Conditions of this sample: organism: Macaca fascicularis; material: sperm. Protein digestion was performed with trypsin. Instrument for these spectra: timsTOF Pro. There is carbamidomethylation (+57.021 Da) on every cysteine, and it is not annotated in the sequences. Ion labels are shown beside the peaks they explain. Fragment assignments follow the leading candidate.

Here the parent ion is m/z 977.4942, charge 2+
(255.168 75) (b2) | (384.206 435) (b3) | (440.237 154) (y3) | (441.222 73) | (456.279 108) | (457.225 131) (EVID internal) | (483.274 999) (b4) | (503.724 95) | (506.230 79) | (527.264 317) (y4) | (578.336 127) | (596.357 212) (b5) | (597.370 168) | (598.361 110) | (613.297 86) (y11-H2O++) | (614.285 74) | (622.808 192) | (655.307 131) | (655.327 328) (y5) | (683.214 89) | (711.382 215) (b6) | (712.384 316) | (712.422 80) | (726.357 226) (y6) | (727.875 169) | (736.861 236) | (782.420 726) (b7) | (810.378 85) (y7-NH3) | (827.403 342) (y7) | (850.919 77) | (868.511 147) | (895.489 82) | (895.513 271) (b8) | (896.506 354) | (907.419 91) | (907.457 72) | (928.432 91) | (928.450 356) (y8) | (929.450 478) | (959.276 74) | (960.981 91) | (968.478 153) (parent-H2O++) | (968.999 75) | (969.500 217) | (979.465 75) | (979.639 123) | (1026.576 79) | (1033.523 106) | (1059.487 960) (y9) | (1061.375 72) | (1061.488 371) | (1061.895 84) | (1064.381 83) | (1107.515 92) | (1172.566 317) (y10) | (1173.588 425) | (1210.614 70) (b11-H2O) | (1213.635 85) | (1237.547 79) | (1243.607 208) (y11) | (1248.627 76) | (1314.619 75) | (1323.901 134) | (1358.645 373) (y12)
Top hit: (+27.99)-IIEVIDAIMTTAQSHQR (confidence 0.90)
Elemental formula: C83H140N24O28S; Calculated monoisotopic mass: 1952.9990 Da; Error: -12.8 ppm; Intensity explained: 55%; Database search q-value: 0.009; Residues the ladder does not order: I1-I2, H15-R17